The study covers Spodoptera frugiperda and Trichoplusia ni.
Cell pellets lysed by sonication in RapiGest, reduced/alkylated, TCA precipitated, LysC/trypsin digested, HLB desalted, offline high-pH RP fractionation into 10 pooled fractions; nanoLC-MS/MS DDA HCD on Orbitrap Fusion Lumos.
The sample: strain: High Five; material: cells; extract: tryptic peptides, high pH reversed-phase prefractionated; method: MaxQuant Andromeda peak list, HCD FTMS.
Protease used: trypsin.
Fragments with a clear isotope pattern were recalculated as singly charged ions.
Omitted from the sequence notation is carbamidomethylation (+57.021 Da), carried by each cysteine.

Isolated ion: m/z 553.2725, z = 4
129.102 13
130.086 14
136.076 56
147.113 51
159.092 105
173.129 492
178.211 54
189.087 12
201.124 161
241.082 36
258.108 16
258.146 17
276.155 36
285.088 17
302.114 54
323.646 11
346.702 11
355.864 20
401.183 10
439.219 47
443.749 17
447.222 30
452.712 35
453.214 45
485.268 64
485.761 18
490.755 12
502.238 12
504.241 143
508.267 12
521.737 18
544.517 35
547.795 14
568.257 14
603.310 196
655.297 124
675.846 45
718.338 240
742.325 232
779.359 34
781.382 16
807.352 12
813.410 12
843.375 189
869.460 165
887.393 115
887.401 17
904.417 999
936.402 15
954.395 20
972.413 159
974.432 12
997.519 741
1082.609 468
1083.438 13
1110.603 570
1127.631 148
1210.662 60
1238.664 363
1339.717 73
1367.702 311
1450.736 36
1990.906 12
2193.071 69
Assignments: 129.102 (y_1-H2O), 130.086 (y_1-NH3), 136.076 (Imm-Y), 147.113 (y_1), 189.087 (internal TS), 258.108 (internal EQ), 258.146 (y_2-H2O), 276.155 (y_2), 439.219 (y_3), 490.755 (b_8-NH3++), 568.257 (y_4), 655.297 (y_5), 675.846 (b_11-NH3++), 742.325 (y_6), 843.375 (y_7), 869.460 (b_7), 972.413 (y_8), 997.519 (b_8), 1082.609 (a_9), 1110.603 (b_9), 1210.662 (a_10), 1238.664 (b_10), 1339.717 (a_11), 1367.702 (b_11), 1450.736 (b_12-H2O)
Interpretation: RAEQIRDQIQETSSEYEK, probability 0.99
Modified residues: none
Precursor error: -0.1 ppm
Matched intensity: 53%
Cleavages seen: 11 of 17
Stretches of unproven order: R1-D7